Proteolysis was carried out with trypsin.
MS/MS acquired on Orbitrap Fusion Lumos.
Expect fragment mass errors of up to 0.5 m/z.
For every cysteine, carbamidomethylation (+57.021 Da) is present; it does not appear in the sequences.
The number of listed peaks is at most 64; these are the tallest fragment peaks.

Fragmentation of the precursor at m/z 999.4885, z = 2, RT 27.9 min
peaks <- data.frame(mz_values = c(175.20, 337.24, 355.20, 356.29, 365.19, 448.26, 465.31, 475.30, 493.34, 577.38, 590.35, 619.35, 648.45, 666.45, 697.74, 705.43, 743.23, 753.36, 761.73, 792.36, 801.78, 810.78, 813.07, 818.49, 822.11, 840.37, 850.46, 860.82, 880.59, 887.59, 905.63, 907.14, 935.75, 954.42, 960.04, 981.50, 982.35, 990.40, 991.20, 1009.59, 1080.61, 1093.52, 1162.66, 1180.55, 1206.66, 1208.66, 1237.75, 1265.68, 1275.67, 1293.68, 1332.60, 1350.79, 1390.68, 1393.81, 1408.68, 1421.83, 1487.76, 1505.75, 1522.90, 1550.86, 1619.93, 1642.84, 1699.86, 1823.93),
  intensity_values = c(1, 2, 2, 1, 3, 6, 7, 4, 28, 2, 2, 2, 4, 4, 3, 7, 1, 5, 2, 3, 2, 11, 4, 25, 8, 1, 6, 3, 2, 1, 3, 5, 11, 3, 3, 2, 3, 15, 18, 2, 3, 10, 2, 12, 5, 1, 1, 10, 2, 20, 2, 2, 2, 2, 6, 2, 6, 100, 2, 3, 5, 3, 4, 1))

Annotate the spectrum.
175.20: y1 | 448.26: y4 | 577.38: y5 | 648.45: y6 | 818.49: y8 | 1093.52: y10 | 1206.66: y11 | 1293.68: y12 | 1408.68: y13 | 1505.75: y14 | 753.36: y14 2+ | 1642.84: y15 | 822.11: y15 2+ | 1699.86: y16 | 850.46: y16 2+ | 907.14: y17 2+ | 935.75: y18 2+ | 493.34: b5 | 590.35: b6 | 705.43: b7 | 792.36: b8 | 905.63: b9 | 1180.55: b11 | 619.35: b12 2+ | 1350.79: b13 | 1421.83: b14 | 1550.86: b15 | 1823.93: b18 | 1275.67: y12-H2O | 1390.68: y13-H2O | 1487.76: y14-H2O | 813.07: y15-H2O 2+ | 475.30: b5-H2O | 887.59: b9-H2O | 1162.66: b11-H2O | 1619.93: b16-H2O | 465.31: a5 | 1393.81: a14 | 990.40: p-H2O 2+

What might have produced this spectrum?
KGIGHPDSICDGIAESVSR - 99%

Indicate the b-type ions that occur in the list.
b5, b6, b7, b8, b9, b11, b12, b13, b14, b15 and b18.